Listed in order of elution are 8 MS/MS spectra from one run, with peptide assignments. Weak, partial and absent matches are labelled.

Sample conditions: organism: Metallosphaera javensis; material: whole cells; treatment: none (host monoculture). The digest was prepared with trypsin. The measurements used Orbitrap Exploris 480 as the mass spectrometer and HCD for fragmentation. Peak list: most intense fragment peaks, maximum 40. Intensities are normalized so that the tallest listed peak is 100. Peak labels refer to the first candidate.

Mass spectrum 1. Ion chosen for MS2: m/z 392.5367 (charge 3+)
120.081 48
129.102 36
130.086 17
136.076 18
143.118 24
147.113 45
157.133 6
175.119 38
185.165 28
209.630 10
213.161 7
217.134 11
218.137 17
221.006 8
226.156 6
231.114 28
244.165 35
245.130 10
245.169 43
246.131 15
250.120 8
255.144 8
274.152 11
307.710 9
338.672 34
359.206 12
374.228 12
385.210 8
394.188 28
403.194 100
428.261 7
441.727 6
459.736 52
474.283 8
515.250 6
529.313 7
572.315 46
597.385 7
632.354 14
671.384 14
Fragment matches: 175.119 y1 +R, 474.283 y3 +WL, 632.354 y5 +GT, 385.210 y6^2 +H, 515.250 y8-H2O^2, 274.152 b2-H2O, 136.076 immonium Y
Candidate: KYDHGTWLR (0.90)

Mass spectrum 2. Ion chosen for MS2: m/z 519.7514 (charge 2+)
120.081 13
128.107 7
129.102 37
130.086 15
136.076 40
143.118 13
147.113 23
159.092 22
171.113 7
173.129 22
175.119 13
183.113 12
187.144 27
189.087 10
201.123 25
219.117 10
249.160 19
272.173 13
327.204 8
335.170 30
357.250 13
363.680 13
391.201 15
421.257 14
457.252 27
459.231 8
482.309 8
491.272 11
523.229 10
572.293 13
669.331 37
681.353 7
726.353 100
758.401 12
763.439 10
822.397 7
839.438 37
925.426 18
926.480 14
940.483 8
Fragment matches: 147.113 y1 +K, 129.102 y1-H2O, 130.086 y1-NH3
Candidate: MVEM[Oxidation]TGINK (0.45); else M[Oxidation]VEMTGINK (0.15); else other (0.40)
The fragments leave the site open.

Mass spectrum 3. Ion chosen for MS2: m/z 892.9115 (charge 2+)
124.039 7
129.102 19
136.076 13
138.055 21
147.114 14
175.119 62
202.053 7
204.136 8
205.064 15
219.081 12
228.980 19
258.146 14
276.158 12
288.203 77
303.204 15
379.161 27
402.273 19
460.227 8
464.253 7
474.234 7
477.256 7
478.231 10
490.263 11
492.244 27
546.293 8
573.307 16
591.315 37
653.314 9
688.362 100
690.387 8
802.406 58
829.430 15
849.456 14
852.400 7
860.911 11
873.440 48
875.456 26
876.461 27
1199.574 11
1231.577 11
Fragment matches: 147.114 y1 +K, 276.158 y2 +E, 653.314 y5 +YVD, 205.064 b2 +GM[Oxidation], 129.102 y1-H2O, 258.146 y2-H2O, 1231.577 b11-CH4SO, 860.911 p-CH4SO^2, 136.076 immonium Y
Candidate: GM[Oxidation]VSQFEHTVYVDEK (0.90)

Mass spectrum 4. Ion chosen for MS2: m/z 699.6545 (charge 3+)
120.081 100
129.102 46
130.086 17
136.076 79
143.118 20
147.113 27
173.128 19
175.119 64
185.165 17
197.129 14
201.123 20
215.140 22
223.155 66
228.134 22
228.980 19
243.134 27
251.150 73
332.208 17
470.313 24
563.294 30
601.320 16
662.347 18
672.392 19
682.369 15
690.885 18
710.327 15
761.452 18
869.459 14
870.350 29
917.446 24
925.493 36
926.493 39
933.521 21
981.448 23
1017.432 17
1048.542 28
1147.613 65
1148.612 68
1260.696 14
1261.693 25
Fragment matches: 175.119 y1 +R, 563.294 y5, 710.327 y6 +M[Oxidation], 981.448 y9 +GDV, 251.150 b2 +HL, 1017.432 b8, 917.446 y9-CH4SO, 223.155 a2, 120.081 immonium F, 136.076 immonium Y
Candidate: HLDM[Oxidation]EVEFVGDVM[Oxidation]GPYAR (0.90)

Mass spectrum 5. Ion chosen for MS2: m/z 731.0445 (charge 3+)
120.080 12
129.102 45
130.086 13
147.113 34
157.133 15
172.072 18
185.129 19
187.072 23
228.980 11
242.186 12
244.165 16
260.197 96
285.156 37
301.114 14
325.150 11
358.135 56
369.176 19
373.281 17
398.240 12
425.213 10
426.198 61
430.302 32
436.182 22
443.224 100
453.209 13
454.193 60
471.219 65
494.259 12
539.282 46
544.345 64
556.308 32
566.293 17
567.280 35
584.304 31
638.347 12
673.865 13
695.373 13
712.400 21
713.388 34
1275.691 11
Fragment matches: 147.113 y1 +K, 244.165 y2 +P, 130.086 y1-NH3, 129.102 a2, 242.186 a3
Candidate: VGIDVESGSLDIDTIM[Oxidation]TGKPK (0.60); else other (0.40)

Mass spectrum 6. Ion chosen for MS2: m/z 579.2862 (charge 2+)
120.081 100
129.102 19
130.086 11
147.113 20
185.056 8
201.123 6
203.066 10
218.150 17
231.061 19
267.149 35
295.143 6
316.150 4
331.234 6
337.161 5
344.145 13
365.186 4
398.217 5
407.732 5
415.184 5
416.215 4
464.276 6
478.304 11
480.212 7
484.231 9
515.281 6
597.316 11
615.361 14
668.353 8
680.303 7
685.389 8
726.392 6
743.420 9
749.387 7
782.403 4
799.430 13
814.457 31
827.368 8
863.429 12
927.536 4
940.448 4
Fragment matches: 147.113 y1 +K, 218.150 y2 +A, 365.186 y3 +M[Oxidation], 480.212 y4 +D, 749.387 y7 +GLV, 863.429 y8 +N, 295.143 b2 +FF, 129.102 y1-H2O, 130.086 y1-NH3, 201.123 y2-NH3, 416.215 y4-CH4SO, 515.281 y5-CH4SO, 685.389 y7-CH4SO, 799.430 y8-CH4SO, 267.149 a2, 120.081 immonium F
Candidate: FFNGLVDM[Oxidation]AK (0.99)

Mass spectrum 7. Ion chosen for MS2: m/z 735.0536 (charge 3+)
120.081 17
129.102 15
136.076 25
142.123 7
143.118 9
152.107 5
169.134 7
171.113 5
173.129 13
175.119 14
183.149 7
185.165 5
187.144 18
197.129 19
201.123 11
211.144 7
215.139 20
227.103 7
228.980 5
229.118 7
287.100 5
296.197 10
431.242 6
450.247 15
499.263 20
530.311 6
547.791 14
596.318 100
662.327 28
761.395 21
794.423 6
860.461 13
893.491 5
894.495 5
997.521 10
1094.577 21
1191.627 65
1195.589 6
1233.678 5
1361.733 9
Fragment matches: 175.119 y1 +R, 450.247 y4 +AFG, 662.327 y6 +PD, 761.395 y7 +V, 860.461 y8 +V, 997.521 y9 +H, 499.263 y9^2, 1094.577 y10 +P, 547.791 y10^2, 1191.627 y11 +P, 596.318 y11^2, 1361.733 y13 +GI, 215.139 b2 +LT, 197.129 b2-H2O, 296.197 b3-H2O, 187.144 a2, 143.118 int. GI-CO, 171.113 int. GI, 173.129 int. TV-CO, 183.149 int. IP-CO, 201.123 int. TV, 211.144 int. IP, 229.118 int. VE, 287.100 int. DNG, 431.242 int. PPHV, 530.311 int. PPHVV, 120.081 immonium F
Candidate: LTVEDNGIGIPPHVVPDAFGR (0.99)

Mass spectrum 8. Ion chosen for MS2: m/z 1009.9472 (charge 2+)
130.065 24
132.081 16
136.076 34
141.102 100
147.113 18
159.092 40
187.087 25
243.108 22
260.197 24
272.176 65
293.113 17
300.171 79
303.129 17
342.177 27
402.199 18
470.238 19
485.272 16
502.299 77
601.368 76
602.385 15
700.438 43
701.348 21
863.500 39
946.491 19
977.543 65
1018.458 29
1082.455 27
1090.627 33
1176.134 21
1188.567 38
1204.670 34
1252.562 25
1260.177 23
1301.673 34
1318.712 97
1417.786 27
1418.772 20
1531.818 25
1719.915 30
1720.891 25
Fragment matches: 1082.455 y9, 1252.562 y11 +GI, 470.238 y4-CH4SO, 1018.458 y9-CH4SO, 1188.567 y11-CH4SO, 136.076 immonium Y
Candidate: ETYEMLGITFEGNPDM[Oxidation]R (0.60); else other (0.40)
Probably co-isolated: LWSTNVNNLNYVVNQIK (2+), giving 147.113 y1, 260.197 y2, 300.171 b2, 502.299 y4, 601.368 y5, 700.438 y6, 863.500 y7, 977.543 y8, 1090.627 y9, 1204.670 y10, 1318.712 y11, 1417.786 y12, 1531.818 y13